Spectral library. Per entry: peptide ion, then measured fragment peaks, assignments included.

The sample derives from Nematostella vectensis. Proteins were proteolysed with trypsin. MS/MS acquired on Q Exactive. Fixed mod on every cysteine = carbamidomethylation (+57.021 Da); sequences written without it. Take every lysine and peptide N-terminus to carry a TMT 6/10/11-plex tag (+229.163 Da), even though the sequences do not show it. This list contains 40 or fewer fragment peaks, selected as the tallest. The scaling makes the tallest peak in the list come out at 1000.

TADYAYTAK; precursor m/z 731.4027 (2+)
(102.055, 93) / (140.047, 301)
(158.135, 91) / (168.065, 74)
(175.118, 124) / (176.159, 287)
(188.159, 126) / (230.169, 1000) <tag ion>
(248.180, 105) / (287.191, 67)
(303.222, 100) <a1> / (331.216, 251) <b1>
(360.191, 210) / (376.274, 422) <y1>
(402.253, 88) <b2> / (410.716, 109)
(424.212, 116) / (447.311, 197) <y2>
(460.250, 85) / (474.246, 132)
(517.280, 755) <b3> / (548.359, 221) <y3>
(680.342, 193) <b4> / (709.388, 107)
(711.421, 246) <y4> / (722.395, 92) <precursor-H2O++>
(751.380, 304) <b5> / (782.458, 177) <y5>
(848.419, 628) / (886.447, 74) <a6>
(914.440, 200) <b6> / (945.520, 369) <y6>
(1015.491, 129) <b7> / (1060.547, 101) <y7>
(1086.528, 70) <b8> / (1131.584, 142) <y8>
(1232.632, 93) / (1286.649, 115)
(1303.668, 208) / (1304.665, 692)
Confidence in the match: firm

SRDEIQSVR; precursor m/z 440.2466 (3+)
(101.071, 223) <immonium Q> / (102.055, 246) <immonium E>
(112.087, 172) <immonium R-NH3> / (115.087, 133)
(116.071, 137) / (136.075, 352)
(158.092, 259) <y1-NH3> / (175.118, 1000) <y1>
(230.169, 140) <tag ion> / (339.232, 100)
(361.218, 294) <y3> / (367.227, 195)
(471.267, 107) <y4-H2O> / (472.249, 226) <y4-NH3>
(473.301, 98) <b2> / (482.254, 363)
(489.276, 482) <y4> / (491.312, 153)
(516.343, 227) / (544.317, 79)
(580.802, 149) / (588.327, 435) <b3>
(602.359, 223) <y5> / (617.322, 112)
(689.375, 275) <a4> / (700.343, 330) <b4-NH3>
(717.370, 350) <b4> / (731.401, 126) <y6>
(802.458, 88) <a5> / (830.454, 175) <b5>
(846.427, 88) <y7> / (930.517, 130) <a6>
(958.511, 396) <b6> / (1017.548, 320) <a7>
(1027.533, 216) <b7-H2O> / (1045.543, 372) <b7>
(1116.617, 83) / (1141.595, 330)
(1161.594, 527) / (1270.716, 99)
Confidence in the match: firm

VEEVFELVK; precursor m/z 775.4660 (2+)
(110.071, 48) / (120.080, 77) <immonium F>
(159.091, 65) / (175.118, 182)
(175.156, 37) / (176.159, 97)
(188.159, 68) / (230.169, 1000) <tag ion>
(277.117, 39) <int(FE)> / (301.242, 230) <a1>
(315.258, 38) / (329.237, 283) <b1>
(343.253, 40) / (376.274, 598) <y1>
(430.284, 92) <a2> / (458.280, 268) <b2>
(475.342, 241) <y2> / (476.223, 92)
(559.326, 106) <a3> / (587.322, 486) <b3>
(588.426, 240) <y3> / (658.394, 65) <a4>
(686.390, 357) <b4> / (717.468, 132) <y4>
(766.458, 109) <precursor-H2O++> / (805.462, 41) <a5>
(833.457, 203) <b5> / (864.534, 282) <y5>
(934.503, 63) <a6> / (962.498, 494) <b6>
(963.602, 145) <y6> / (1074.583, 50)
(1075.583, 323) <b7> / (1092.646, 131) <y7>
(1174.651, 181) <b8> / (1221.688, 202) <y8>
(1320.766, 75) / (1374.786, 53)
(1391.810, 98) / (1392.799, 482)
Confidence in the match: firm

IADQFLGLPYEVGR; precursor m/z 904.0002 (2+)
(102.055, 86) <immonium E> / (110.071, 570)
(112.087, 79) <immonium R-NH3> / (120.081, 272) <immonium F>
(136.075, 109) <immonium Y> / (140.047, 116)
(175.118, 297) <y1> / (176.159, 159)
(188.159, 100) / (230.113, 136)
(230.169, 1000) <tag ion> / (248.180, 72)
(261.122, 89) <int(PY)> / (315.258, 279) <a1>
(331.207, 197) <y3> / (343.253, 346) <b1>
(376.275, 129) / (390.164, 169) <int(PYE)>
(414.290, 119) <b2> / (529.317, 493) <b3>
(657.374, 176) <b4> / (671.389, 70)
(703.338, 67) <y6-NH3> / (720.367, 230) <y6>
(804.442, 197) <b5> / (890.470, 152) <y8>
(917.526, 119) <b6> / (974.546, 339) <b7>
(1003.555, 115) <y9> / (1059.634, 81) <a8>
(1087.632, 226) <b8> / (1150.623, 112) <y10>
(1210.739, 140) / (1261.654, 108) <y11-NH3>
(1278.680, 366) <y11> / (1331.607, 83)
(1393.706, 124) <y12> / (1464.744, 249) <y13>
(1648.864, 175) / (1649.859, 370)
Confidence in the match: firm

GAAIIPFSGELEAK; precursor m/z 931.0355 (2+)
(136.074, 38) / (176.157, 83)
(188.157, 58) / (230.167, 557) <tag ion>
(287.188, 60) <b1> / (330.229, 77) <a2>
(358.224, 150) <b2> / (376.271, 262) <y1>
(401.266, 76) <a3> / (429.260, 523) <b3>
(447.307, 253) <y2> / (514.349, 168)
(518.218, 42) <int(PFSGE)> / (536.300, 89)
(576.348, 105) <y3> / (627.430, 85) <a5>
(655.425, 667) <b5> / (684.472, 79)
(689.430, 112) <y4> / (833.464, 235)
(838.545, 39) / (875.492, 75) <y6>
(923.631, 74) / (948.490, 42)
(951.627, 57) / (962.525, 95) <y7>
(1020.648, 46) / (1049.516, 58)
(1083.678, 1000) / (1109.589, 57) <y8>
(1112.640, 77) / (1188.633, 52) <y9-H2O>
(1206.641, 809) <y9> / (1294.778, 42)
(1319.725, 147) <y10> / (1322.773, 43)
(1432.805, 39) <y11> / (1565.856, 118)
(1702.940, 55) / (1703.936, 124)
Confidence in the match: good

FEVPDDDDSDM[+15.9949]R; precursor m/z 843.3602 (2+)
(100.087, 79) / (112.087, 43) <immonium R-NH3>
(140.046, 59) / (158.092, 47) <y1-NH3>
(175.118, 172) <y1> / (176.159, 45)
(188.159, 37) / (230.169, 325) <tag ion>
(241.128, 57) / (258.155, 817) <y2-CH4SO>
(322.153, 223) <y2> / (349.242, 86) <a1>
(377.237, 148) <b1> / (460.213, 181) <y4-CH4SO>
(478.284, 102) <a2> / (506.279, 614) <b2>
(524.211, 53) <y4> / (558.166, 37) <int(PDDDD)>
(575.240, 139) <y5-CH4SO> / (577.352, 134) <a3>
(605.347, 479) <b3> / (690.265, 118) <y6-CH4SO>
(760.222, 38) / (775.349, 31)
(805.292, 118) <y7-CH4SO> / (817.425, 123) <b5>
(932.452, 101) <b6> / (1017.371, 223) <y9-CH4SO>
(1047.479, 95) <b7> / (1081.369, 32) <y9>
(1116.439, 76) <y10-CH4SO> / (1162.505, 124) <b8>
(1245.480, 43) <y11-CH4SO> / (1364.562, 191) <b10>
(1392.548, 38) / (1446.562, 31)
(1463.584, 46) / (1464.584, 167)
(1603.700, 42) / (1621.710, 1000)
Confidence in the match: firm